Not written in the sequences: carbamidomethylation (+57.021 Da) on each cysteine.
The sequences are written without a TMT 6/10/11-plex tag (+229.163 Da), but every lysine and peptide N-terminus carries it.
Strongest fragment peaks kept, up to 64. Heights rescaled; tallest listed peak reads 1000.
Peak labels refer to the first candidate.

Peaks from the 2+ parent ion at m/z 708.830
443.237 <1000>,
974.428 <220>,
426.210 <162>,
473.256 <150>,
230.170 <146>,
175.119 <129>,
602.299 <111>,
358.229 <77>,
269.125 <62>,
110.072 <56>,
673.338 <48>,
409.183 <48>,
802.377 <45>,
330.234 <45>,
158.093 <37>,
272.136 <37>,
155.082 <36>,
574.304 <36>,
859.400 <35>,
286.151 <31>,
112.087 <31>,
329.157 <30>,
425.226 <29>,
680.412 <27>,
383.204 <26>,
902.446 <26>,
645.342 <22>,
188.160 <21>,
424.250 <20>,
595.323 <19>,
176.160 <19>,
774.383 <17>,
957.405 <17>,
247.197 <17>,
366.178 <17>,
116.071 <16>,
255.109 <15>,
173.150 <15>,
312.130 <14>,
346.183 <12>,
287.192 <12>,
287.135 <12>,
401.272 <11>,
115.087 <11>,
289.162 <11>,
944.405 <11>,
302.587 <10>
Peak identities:
175.119,y_1+
289.162,y_2+
346.183,y_3+
443.237,y_4+
944.405,y_9+
358.229,b_1+
473.256,b_2+
602.299,b_3+
673.338,b_4+
802.377,b_5+
859.400,b_6+
974.428,b_7+
158.093,y_1-NH3+
272.136,y_2-NH3+
329.157,y_3-NH3+
425.226,y_4-H2O+
426.210,y_4-NH3+
957.405,b_7-NH3+
330.234,a_1+
574.304,a_3+
645.342,a_4+
774.383,a_5+
155.082,PG internal
269.125,PGN internal
112.087,Imm-R-NH3
230.170,tag ion
Best candidate: QDEAEGDPGNR (high)
Formula: C53[13C]4H90N17[15N]O24 | Theoretical neutral mass: 1415.6480 Da | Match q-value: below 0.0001 | Stretches of unproven order: none

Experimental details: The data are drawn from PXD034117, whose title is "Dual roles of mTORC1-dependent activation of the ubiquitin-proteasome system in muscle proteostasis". The sample is from Mus musculus. Digested with trypsin. Data acquired on Q Exactive HF.